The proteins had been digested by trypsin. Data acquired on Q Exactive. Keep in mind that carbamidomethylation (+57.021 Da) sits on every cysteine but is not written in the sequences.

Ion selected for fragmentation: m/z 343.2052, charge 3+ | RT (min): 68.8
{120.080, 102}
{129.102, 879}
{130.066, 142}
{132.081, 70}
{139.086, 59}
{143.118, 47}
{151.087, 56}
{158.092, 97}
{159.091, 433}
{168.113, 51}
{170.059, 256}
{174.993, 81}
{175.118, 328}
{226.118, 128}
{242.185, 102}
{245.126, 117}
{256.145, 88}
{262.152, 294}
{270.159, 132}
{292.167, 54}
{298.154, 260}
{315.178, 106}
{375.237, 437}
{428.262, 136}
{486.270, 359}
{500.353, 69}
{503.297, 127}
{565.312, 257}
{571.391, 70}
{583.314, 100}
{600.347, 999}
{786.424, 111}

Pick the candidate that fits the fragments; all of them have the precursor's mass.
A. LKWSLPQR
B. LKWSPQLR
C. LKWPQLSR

C, i.e. LKWPQLSR.

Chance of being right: 0.99
Identified fragments:
* 158.092 = y(1)-NH3
* 159.091 = imm W
* 175.118 = y(1)
* 226.118 = internal PQ
* 242.185 = b(2)
* 245.126 = y(2)-NH3
* 262.152 = y(2)
* 292.167 = y(5)-NH3(2+)
* 375.237 = y(3)
* 428.262 = b(3)
* 486.270 = y(4)-NH3
* 503.297 = y(4)
* 583.314 = y(5)-NH3
* 600.347 = y(5)
* 786.424 = y(6)